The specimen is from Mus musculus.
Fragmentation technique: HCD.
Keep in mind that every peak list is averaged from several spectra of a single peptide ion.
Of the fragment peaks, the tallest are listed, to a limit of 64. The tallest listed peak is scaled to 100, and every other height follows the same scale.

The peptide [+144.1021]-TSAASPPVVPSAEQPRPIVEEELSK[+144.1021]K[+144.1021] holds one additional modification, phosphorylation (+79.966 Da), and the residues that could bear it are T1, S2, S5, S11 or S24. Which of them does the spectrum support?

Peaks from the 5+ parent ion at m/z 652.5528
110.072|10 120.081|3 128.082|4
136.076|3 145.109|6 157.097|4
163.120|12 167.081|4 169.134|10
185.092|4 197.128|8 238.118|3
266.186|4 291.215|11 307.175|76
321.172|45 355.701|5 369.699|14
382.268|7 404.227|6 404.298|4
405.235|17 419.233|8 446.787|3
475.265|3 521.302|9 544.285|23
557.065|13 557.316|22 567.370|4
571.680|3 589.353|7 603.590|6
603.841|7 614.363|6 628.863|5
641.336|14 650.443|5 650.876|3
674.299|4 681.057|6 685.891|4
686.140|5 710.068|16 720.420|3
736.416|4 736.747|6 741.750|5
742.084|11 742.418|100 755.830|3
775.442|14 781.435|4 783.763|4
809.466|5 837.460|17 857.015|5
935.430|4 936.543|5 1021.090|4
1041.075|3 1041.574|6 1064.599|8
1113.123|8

What is seen for b3 at 404.227 and b4 at 475.265 fits S5 and does not fit S2. Ion evidence (b3 at 404.227 and b4 at 475.265) fits S5, not T1. Checked against y16+++ at 710.068, y17+++ at 742.418 and y18+++ at 775.442: S5 fits, no fit for S11. Position of the modification: S5. Written out: [+144.1021]-TSAAS[+79.9663]PPVVPSAEQPRPIVEEELSK[+144.1021]K[+144.1021].

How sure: 0.99
Fragment ions: y1 = 291.215, y3 = 650.443, y4++ = 382.268, y5++ = 446.787, y12++ = 857.015, y12+++ = 571.680, y13+++ = 614.363, y15++ = 1021.090, y15+++ = 681.057, y16++ = 1064.599, y16+++ = 710.068, y17++ = 1113.123, y17+++ = 742.418, y18+++ = 775.442, b3 = 404.227, b4 = 475.265, b8 = 935.430, b5-H3PO4 = 544.285, b6-H3PO4 = 641.336, b8-H3PO4 = 837.460, int(PS-CO) = 157.097, int(PS-H2O) = 167.081, int(PV-CO) = 169.134, int(PS) = 185.092, int(PV) = 197.128, intact tag = 145.109